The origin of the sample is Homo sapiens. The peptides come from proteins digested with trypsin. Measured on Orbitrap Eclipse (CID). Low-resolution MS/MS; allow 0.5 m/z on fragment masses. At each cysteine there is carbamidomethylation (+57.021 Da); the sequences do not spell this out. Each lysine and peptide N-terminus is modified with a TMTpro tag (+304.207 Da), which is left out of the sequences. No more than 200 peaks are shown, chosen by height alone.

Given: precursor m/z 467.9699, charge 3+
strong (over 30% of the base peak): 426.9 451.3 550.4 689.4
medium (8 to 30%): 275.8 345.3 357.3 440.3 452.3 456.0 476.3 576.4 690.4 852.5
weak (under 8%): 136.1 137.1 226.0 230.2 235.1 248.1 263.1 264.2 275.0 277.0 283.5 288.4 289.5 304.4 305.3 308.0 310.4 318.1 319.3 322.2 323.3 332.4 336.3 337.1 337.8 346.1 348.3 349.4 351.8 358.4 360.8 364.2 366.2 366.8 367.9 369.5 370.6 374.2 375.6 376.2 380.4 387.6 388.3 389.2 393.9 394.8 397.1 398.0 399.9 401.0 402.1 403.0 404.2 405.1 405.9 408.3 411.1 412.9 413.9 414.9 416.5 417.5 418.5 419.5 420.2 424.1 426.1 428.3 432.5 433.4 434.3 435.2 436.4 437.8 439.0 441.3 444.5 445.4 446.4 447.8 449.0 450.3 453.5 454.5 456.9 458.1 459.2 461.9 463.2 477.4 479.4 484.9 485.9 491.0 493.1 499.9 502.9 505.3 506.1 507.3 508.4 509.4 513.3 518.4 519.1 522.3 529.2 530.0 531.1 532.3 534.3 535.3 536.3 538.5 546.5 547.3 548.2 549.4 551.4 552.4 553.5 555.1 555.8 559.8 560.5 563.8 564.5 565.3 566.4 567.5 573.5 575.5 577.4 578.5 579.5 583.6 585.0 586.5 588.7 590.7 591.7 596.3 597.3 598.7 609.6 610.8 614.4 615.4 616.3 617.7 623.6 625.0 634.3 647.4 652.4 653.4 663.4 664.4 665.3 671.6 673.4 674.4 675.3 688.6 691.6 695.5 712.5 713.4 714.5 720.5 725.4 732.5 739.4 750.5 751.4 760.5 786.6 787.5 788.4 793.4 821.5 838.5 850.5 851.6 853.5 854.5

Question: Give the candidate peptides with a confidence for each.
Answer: SAILYVK
Est. probability: 0.98

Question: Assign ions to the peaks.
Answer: 451.3 -> y_1, 550.4 -> y_2, 275.8 -> y_2^2, 713.4 -> y_3, 357.3 -> y_3^2, 413.9 -> y_4^2, 576.4 -> b_3, 689.4 -> b_4, 345.3 -> b_4^2, 852.5 -> b_5, 426.9 -> b_5^2, 476.3 -> b_6^2, 136.1 -> immonium Y, 452.3 -> y_1+i, 551.4 -> y_2+i, 577.4 -> b_3+i, 690.4 -> b_4+i, 714.5 -> y_3+i, 853.5 -> b_5+i

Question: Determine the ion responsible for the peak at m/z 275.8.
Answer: m/z 275.8: y_2^2, the last 2 residues (VK), charge 2+.

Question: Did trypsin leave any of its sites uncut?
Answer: There are none.